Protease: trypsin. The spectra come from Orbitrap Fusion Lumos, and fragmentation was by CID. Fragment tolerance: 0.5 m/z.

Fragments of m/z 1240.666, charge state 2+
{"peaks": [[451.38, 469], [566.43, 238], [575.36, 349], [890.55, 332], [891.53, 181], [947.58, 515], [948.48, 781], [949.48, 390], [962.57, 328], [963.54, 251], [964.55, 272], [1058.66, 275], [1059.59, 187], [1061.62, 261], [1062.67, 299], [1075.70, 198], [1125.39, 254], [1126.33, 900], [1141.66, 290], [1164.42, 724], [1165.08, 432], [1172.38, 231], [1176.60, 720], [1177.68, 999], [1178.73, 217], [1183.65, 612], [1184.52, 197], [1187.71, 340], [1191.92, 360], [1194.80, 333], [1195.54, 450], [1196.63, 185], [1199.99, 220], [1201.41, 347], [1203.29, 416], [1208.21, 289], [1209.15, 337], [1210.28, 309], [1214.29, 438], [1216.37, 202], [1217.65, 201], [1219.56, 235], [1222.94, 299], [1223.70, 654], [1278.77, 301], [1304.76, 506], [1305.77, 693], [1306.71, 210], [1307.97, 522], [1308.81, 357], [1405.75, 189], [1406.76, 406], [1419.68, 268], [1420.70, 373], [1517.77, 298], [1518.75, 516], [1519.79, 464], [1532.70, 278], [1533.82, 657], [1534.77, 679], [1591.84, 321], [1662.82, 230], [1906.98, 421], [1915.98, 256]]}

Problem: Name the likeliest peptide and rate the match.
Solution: (+304.21)-VGNPFELDTQQGPQVDK(+304.21)
Conf.: 0.99

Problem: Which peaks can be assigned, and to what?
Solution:
451.38	y1
566.43	y2
890.55	y5
947.58	y6
1075.70	y7
1304.76	y9
1419.68	y10
1532.70	y11
575.36	b3
948.48	b6
1061.62	b7
1176.60	b8
1405.75	b10
1533.82	b11
1058.66	y7-NH3
891.53	y5 13C
949.48	b6 13C
1059.59	y7-NH3 13C
1534.77	b11 13C

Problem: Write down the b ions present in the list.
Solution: b3, b6, b7, b8, b10 and b11.

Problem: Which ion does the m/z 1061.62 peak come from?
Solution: Peak at m/z 1061.62, assigned b7: the first 7 residues (VGNPFEL), charge 1+.